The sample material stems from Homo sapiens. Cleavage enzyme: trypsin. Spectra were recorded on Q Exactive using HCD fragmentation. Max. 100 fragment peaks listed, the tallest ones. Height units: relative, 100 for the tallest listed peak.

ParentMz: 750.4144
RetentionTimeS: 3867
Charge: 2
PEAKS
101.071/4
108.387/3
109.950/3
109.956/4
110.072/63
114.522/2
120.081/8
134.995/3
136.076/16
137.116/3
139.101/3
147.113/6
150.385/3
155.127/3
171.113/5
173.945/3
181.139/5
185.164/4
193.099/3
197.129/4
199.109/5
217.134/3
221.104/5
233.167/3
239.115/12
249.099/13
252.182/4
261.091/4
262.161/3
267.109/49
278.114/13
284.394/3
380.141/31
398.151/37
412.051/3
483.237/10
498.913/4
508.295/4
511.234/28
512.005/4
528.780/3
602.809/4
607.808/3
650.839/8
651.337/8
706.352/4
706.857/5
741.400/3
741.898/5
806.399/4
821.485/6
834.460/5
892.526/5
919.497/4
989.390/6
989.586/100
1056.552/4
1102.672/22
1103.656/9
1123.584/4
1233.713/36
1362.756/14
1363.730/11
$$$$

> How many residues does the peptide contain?
Length: 13 residues.

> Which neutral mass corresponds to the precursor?
1498.814 Da, i.e. (m/z − 1.00728) × 2.

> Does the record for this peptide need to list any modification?
Yes. Modification list: a heavy SILAC label on R13.

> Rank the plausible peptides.
HEMLPASLIQAQR[+6.0201] (high, 99%)

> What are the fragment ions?
* 989.586 = y9
* 110.072 = immonium H
* 267.109 = b2
* 398.151 = b3
* 1233.713 = y11
* 380.141 = b3-H2O
* 511.234 = b4
* 1102.672 = y10
* 1362.756 = y12
* 249.099 = b2-H2O
* 239.115 = a2
* 483.237 = a4
* 651.337 = b12-H2O(2+)
* 741.898 = precursor-NH3(2+)
* 892.526 = y8
* 181.139 = y1
* 261.091 = internal EM
* 101.071 = immonium Q
* 508.295 = y4
* 741.400 = precursor-H2O(2+)

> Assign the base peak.
m/z 989.586 is identified as y9, representing the last 9 residues (PASLIQAQR), charge 1+.

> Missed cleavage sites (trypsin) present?
Missed cleavages: none.